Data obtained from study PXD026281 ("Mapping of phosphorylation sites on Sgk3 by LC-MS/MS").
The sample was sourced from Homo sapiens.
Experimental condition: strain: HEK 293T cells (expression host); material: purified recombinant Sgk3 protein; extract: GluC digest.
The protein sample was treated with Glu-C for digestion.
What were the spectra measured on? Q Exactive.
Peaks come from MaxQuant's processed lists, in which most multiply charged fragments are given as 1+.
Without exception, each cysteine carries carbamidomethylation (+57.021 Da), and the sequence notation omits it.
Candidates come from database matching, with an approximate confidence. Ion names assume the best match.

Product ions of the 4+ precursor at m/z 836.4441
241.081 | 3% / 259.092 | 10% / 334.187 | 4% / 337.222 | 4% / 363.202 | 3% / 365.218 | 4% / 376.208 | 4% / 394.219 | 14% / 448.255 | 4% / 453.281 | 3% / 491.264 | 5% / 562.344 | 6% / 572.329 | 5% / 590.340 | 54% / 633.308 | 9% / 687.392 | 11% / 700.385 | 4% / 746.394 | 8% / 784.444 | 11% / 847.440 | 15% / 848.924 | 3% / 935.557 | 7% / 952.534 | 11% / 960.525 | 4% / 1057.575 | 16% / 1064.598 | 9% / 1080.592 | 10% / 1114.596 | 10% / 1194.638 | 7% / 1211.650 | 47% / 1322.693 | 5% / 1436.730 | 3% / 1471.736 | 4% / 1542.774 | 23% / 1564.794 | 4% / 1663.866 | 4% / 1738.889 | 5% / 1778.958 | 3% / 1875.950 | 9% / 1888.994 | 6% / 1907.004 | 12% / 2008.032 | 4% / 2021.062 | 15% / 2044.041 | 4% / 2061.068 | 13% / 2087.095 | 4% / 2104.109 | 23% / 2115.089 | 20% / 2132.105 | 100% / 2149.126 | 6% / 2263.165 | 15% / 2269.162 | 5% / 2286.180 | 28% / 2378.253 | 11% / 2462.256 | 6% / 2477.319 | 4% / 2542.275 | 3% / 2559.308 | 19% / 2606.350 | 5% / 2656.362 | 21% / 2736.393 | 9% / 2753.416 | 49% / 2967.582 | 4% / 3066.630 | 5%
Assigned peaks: y5 at 633.31, y6 +L at 746.39, y7 +T at 847.44, y8 +L at 960.53, y9 +P at 1057.58, y10 +G at 1114.60, y11 +P at 1211.65, y17 at 1778.96, y19 +NQ at 2021.06, y20 +Q at 2149.13, y21 +N at 2263.17, y23 +AQ at 2462.26, y24 +P at 2559.31, y25 +P at 2656.36, y26 +P at 2753.42, b3 +KQH at 394.22, b5 +PV at 590.34, b6 +P at 687.39, b7 +P at 784.44, b9 +PA at 952.53, b10 +Q at 1080.59, b11 +N at 1194.64, b12 +Q at 1322.69, b13 +N at 1436.73, b14 +Q at 1564.79, b15 +V at 1663.87, b17 +RS at 1907.00, b19 +PG at 2061.07, b20 +A at 2132.11, b22 +PG at 2286.18, b28 at 2967.58, b29 +V at 3066.63, y2-H2O at 259.09, y24-NH3 at 2542.28, y26-NH3 at 2736.39, b3-H2O at 376.21, b5-H2O at 572.33, b17-H2O at 1888.99, b19-NH3 at 2044.04, b20-NH3 at 2115.09, b22-NH3 at 2269.16, a5 at 562.34, a20 at 2104.11, internal HPV at 334.19, internal PPPA at 363.20, internal PGPL at 365.22
Sequence: KQHPVPPPAQNQNQVRSPGAPGPLTLKEVEE [99%]
Modified residues: none; Precursor error: -0.2 ppm; Share of listed intensity explained: 85%; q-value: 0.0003; Precursor neutral mass: 3341.747 Da